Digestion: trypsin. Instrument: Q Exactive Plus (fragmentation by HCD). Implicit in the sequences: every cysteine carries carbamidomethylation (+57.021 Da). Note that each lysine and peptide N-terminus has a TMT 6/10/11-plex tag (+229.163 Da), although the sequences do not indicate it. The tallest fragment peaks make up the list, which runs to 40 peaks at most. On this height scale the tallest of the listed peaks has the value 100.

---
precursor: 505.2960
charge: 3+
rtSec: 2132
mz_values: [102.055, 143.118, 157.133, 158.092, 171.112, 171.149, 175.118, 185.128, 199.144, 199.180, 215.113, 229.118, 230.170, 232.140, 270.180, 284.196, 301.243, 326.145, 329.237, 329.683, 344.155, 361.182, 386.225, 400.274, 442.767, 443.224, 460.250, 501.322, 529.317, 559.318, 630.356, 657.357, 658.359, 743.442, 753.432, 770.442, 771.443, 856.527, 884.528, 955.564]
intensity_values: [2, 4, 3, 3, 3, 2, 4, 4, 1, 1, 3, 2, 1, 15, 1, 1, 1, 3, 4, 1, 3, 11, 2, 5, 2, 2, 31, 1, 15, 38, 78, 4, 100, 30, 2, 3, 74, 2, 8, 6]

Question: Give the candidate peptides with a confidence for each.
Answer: VAEEIIAVVEGR [almost certain]

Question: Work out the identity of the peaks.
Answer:
b4	658.359
y6	630.356
b5	771.443
y5	559.318
y4	460.250
y7	743.442
b3	529.317
y2	232.140
y3	361.182
b6	884.528
b7	955.564
b2	400.274
y1	175.118
b1	329.237
int AV-CO	143.118
int IA	185.128
int AV	171.112
y1-NH3	158.092
int IA-CO	157.133
y3-NH3	344.155
y2-NH3	215.113
b5-H2O	753.432
y4-NH3	443.224
int VV-CO	171.149
y8	856.527
immonium E	102.055
int VE	229.118
int AVV	270.180
int VV	199.144
int IAV	284.196
a3	501.322
whole tag	230.170
a1	301.243

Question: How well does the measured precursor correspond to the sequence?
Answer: m/z calculated: 505.2978. Resulting error: -3.5 ppm.

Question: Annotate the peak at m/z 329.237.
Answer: The peak at m/z 329.237 comes from b1, that is, the first residue (V), charge 1+.

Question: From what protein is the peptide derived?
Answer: Small ribosomal subunit protein uS7m (CTHT_0042390, G0SAI3, Chaetomium thermophilum), residues 267 to 278.